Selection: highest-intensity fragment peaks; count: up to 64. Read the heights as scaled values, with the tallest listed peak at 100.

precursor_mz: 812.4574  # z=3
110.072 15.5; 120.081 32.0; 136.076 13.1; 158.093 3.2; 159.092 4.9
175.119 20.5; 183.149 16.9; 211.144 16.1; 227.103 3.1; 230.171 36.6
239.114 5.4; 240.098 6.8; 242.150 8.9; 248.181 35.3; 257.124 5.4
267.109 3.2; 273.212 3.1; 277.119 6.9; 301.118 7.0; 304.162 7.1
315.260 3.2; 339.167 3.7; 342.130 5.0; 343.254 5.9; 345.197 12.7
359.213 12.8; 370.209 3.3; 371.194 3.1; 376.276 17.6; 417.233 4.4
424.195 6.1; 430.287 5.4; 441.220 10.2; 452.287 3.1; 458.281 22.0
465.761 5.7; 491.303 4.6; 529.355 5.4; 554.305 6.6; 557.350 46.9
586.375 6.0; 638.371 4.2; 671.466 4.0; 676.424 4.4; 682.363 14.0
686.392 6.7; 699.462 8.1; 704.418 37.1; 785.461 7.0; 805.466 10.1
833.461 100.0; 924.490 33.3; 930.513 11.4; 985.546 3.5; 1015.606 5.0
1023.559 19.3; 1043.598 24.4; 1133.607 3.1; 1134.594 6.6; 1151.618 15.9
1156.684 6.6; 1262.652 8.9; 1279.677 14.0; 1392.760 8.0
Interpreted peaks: {"175.119": "y1 +R", "304.162": "y2 +E", "441.220": "y3 +H", "554.305": "y4 +L", "682.363": "y5 +Q", "924.490": "y7 +LE", "1023.559": "y8 +V", "1151.618": "y9 +Q", "1279.677": "y10 +Q", "1392.760": "y11 +L", "359.213": "b1 +(+229.16)-E", "458.281": "b2 +V", "557.350": "b3 +V", "704.418": "b4 +F", "833.461": "b5 +E", "930.513": "b6 +P", "1043.598": "b7 +L", "1156.684": "b8 +L", "158.093": "y1-17", "424.195": "y3-17", "1133.607": "y9-18", "1134.594": "y9-17", "1262.652": "y10-17", "430.287": "a2", "529.355": "a3", "676.424": "a4", "805.466": "a5", "1015.606": "a7", "183.149": "internal-PL-28", "211.144": "internal-PL", "227.103": "internal-EP", "239.114": "internal-HE-28", "242.150": "internal-LQ", "257.124": "internal-QQ", "267.109": "internal-HE", "277.119": "internal-FE", "370.209": "internal-LQQ", "371.194": "internal-LEQ", "452.287": "internal-PLLQ", "110.072": "imm. H", "120.081": "imm. F", "230.171": "whole tag"}
Sequences that fit:
  (+229.16)-EVVFEPLLQQVLEQLHER (secure)
PTMs: a TMT 6/10/11-plex tag on the N-terminus
Chemical formula: C108[13C]4H180N27[15N]O32
Precursor mass error: +3.3 ppm
Bond coverage: 16 of 17
Neutral mass: 2434.350 Da
Residues whose order the peaks leave open: L12-E13

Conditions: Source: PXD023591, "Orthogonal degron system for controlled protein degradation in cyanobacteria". Taxon: Synechococcus elongatus PCC 7942 = FACHB-805. Sample details: strain: PCC 7942; method: TMT labelling, nanoLC-MS/MS Q Exactive HF-X, HCD DDA; mixed conditions: uninduced, 2 h induced, 4 h induced degron system (3 replicates each). Cleavage enzyme: trypsin.